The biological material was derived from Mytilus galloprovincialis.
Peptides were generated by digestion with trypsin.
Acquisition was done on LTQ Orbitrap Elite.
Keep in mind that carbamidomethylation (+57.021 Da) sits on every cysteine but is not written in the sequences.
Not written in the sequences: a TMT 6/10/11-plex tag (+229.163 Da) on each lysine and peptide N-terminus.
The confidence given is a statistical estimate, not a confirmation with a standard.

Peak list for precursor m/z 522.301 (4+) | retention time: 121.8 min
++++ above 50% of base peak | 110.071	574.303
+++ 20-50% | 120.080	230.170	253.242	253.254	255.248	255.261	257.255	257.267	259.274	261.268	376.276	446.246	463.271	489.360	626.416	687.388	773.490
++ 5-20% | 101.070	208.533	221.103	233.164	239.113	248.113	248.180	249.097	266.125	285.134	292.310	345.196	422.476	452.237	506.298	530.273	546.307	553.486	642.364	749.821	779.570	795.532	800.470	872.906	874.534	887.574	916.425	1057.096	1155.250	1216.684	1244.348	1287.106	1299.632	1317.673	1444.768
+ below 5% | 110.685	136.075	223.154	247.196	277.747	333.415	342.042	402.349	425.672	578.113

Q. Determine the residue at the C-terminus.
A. K (lysine).

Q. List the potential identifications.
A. DTQLLFQHTFHIK, high, 99%

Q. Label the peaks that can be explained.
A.
376.28  y(1) +K
489.36  y(2) +I
626.42  y(3) +H
773.49  y(4) +F
874.53  y(5) +T
506.30  y(6)^2 +H
345.20  b(1) +D
446.25  b(2) +T
574.30  b(3) +Q
687.39  b(4) +L
800.47  b(5) +L
546.31  a(3)
221.10  internal-HT-H2O
239.11  internal-HT
266.13  internal-QH
285.13  internal-FH
101.07  Imm-Q
110.07  Imm-H
120.08  Imm-F
230.17  whole tag

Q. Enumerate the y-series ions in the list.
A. y1, y2, y3, y4, y5 and y6.

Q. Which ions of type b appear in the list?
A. b1, b2, b3, b4 and b5.

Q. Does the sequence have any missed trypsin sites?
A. Missed cleavages: none.

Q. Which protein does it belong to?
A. Heparan-sulfate 6-O-sulfotransferase (MGAL_10B063371, A0A8B6GJZ3), residues 273 to 285; it is shared, with other genes numbering 1.